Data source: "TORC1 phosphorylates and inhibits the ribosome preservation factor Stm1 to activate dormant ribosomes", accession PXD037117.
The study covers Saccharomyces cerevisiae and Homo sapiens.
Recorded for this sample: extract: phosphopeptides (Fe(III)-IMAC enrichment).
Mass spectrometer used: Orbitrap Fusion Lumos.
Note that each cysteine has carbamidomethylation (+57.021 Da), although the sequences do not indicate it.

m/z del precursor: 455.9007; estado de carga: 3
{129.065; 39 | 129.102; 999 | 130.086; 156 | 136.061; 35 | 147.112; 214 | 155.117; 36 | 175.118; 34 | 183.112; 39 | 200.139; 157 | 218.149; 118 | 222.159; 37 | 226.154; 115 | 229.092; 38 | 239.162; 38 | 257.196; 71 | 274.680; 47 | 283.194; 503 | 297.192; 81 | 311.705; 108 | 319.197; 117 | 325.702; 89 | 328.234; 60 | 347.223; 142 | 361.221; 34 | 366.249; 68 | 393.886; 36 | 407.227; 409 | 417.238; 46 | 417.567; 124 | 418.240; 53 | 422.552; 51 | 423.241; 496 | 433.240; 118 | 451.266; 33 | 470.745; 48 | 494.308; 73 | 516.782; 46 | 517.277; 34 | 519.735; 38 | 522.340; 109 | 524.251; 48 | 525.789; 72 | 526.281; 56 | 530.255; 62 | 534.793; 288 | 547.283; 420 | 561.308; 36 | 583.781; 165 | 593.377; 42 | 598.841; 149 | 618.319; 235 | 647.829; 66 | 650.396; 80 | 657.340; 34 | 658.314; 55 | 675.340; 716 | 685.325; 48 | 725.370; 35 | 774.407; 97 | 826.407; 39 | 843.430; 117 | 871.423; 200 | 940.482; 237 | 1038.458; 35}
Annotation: 129.102 [y1-H2O+]; 675.340 [y7+]; 423.241 [precursor-H3PO4+++]; 547.283 [y5+]; 534.793 [y11-H3PO4++]; 940.482 [y10-H3PO4+]; 618.319 [y6+]; 147.112 [y1+]; 583.781 [y11++]; 200.139 [b2+]; 130.086 [y1-NH3+]; 598.841 [y12-H3PO4++]; 433.240 [y4+]; 218.149 [y2+]; 843.430 [y9-H3PO4+]; 319.197 [y3+]; 226.154 [internal-KP]; 774.407 [y8+]; 325.702 [b7-H3PO4++]; 297.192 [b6-H3PO4++]; 650.396 [b7-H3PO4+]; 494.308 [b5-H3PO4+]; 525.789 [b11-H3PO4++]; 257.196 [internal-KK]; 647.829 [y12++]; 530.255 [y5-NH3+]; 328.234 [b3+]; 658.314 [y7-NH3+]; 418.240 [b9-H3PO4++]; 470.745 [y10-H3PO4++]; 524.251 [b10++]; 593.377 [b6-H3PO4+]; 129.065 [internal-GA]; 183.112 [b2-NH3+]; 229.092 [internal-NN]; 519.735 [y10++]; 561.308 [b12-H3PO4++]; 1038.458 [y10+]; 361.221 [b8-H3PO4++]
Peptide candidates:
1. AKKPS[Phospho]VGANNTAK (confidence 99%)
Theoretical neutral mass: 1364.6813 Da; Precursor mass error: -0.8 ppm; Matched intensity: 72%